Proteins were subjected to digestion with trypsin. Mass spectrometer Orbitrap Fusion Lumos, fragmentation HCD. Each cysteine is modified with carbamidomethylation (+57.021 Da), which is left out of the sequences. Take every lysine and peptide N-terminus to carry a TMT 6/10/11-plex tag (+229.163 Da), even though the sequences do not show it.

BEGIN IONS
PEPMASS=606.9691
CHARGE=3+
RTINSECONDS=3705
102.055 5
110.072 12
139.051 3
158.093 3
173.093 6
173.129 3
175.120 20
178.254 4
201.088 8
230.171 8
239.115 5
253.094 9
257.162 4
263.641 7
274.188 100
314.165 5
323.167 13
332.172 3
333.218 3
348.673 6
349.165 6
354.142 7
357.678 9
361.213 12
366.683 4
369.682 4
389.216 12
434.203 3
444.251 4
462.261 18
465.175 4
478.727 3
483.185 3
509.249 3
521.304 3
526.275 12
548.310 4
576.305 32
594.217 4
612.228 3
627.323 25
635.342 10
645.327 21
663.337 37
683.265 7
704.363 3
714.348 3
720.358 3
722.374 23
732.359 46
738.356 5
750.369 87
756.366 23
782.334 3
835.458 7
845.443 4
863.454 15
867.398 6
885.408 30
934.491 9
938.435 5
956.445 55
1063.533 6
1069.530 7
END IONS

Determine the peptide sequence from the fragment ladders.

Neutral mass 1817.885 Da (precursor m/z 606.9691, 3+).

y fragments, read from the C-terminus, starting with one water and one proton (19.018):
y1 175.120: +156.102 = R
y2 274.188: +99.068 = V
y3 389.216: +115.028 = D
y4 526.275: +137.059 = H
y5 627.323: +101.048 = T
y6 756.366: +129.043 = E
y7 885.408: +129.042 = E
y8 956.445: +71.037 = A
y9 1069.530: +113.085 = L/I
Difference between MH+ and the last y ion: 749.36 = a gap, left open

b series, read from the N-terminus, beginning at a proton (1.007):
b1 361.213: +360.206 = M with the terminal +229.16
b2 462.261: +101.048 = T
b3 576.305: +114.044 = N
b4 663.337: +87.032 = S
b5 750.369: +87.032 = S
b6 863.454: +113.085 = L/I
b7 934.491: +71.037 = A
b8 1063.533: +129.042 = E

Assigned peptide MTNSSIAEETHDVR, theoretical mass 1817.878 Da. The ladders do not distinguish L from I.

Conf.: 0.99
Labelled peaks: 175.120 -> y(1) +R | 274.188 -> y(2) +V | 389.216 -> y(3) +D | 526.275 -> y(4) +H | 263.641 -> y(4)^2+ | 627.323 -> y(5) +T | 314.165 -> y(5)^2+ | 756.366 -> y(6) +E | 885.408 -> y(7) +E | 956.445 -> y(8) +A | 478.727 -> y(8)^2+ | 1069.530 -> y(9) +I | 361.213 -> b(1) +M | 462.261 -> b(2) +T | 576.305 -> b(3) +N | 663.337 -> b(4) +S | 750.369 -> b(5) +S | 863.454 -> b(6) +I | 934.491 -> b(7) +A | 1063.533 -> b(8) +E | 158.093 -> y(1)-NH3 | 257.162 -> y(2)-NH3 | 509.249 -> y(4)-NH3 | 738.356 -> y(6)-H2O | 369.682 -> y(6)-H2O^2+ | 867.398 -> y(7)-H2O | 434.203 -> y(7)-H2O^2+ | 938.435 -> y(8)-H2O | 444.251 -> b(2)-H2O | 645.327 -> b(4)-H2O | 732.359 -> b(5)-H2O | 845.443 -> b(6)-H2O | 333.218 -> a(1) | 548.310 -> a(3) | 635.342 -> a(4) | 722.374 -> a(5) | 835.458 -> a(6) | 173.093 -> int AE-CO | 201.088 -> int AE | 239.115 -> int TH | 253.094 -> int HD | 354.142 -> int THD | 483.185 -> int ETHD | 102.055 -> E immonium | 110.072 -> H immonium | 230.171 -> cleaved tag